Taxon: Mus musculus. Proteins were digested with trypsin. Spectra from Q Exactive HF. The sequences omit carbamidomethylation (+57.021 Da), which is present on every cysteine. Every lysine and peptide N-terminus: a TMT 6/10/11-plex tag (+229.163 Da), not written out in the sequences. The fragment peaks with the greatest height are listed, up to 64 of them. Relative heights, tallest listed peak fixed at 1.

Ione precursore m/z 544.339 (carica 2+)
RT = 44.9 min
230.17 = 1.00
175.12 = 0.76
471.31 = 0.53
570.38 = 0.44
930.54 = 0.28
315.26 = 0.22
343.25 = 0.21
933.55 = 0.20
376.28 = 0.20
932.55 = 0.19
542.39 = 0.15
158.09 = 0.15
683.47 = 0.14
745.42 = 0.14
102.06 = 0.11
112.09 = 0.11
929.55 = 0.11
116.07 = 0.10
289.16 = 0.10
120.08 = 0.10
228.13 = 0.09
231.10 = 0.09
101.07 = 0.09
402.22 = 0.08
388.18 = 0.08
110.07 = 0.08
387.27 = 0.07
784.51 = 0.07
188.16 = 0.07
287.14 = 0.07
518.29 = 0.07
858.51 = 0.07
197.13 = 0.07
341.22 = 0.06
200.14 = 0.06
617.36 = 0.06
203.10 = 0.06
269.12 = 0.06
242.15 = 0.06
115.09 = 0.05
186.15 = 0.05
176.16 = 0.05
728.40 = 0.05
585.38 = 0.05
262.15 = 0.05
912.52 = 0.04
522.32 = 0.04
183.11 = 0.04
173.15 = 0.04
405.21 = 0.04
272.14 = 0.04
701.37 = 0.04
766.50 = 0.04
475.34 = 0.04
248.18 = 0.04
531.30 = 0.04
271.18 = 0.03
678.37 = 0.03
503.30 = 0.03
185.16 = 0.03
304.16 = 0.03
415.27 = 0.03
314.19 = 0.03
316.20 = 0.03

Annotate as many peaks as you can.
y1 at 175.12; y2 at 304.16; y3 at 405.21; y4 at 518.29; y5 at 617.36; y6 at 745.42; b1 at 343.25; b2 at 471.31; b3 at 570.38; b4 at 683.47; b5 at 784.51; y1-NH3 at 158.09; y2-NH3 at 287.14; y3-NH3 at 388.18; y6-NH3 at 728.40; b5-H2O at 766.50; a1 at 315.26; a3 at 542.39; int QV-CO at 200.14; int TE-CO at 203.10; int QV at 228.13; int TE at 231.10; int QVI at 341.22; imm. Q at 101.07; imm. E at 102.06; imm. R-NH3 at 112.09; tag ion at 230.17

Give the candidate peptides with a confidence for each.
IQVITER (firm)

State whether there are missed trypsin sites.
Missed sites: 0.

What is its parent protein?
Spectrin alpha chain, erythrocytic 1 (Spta1, P08032), residues 847 to 853.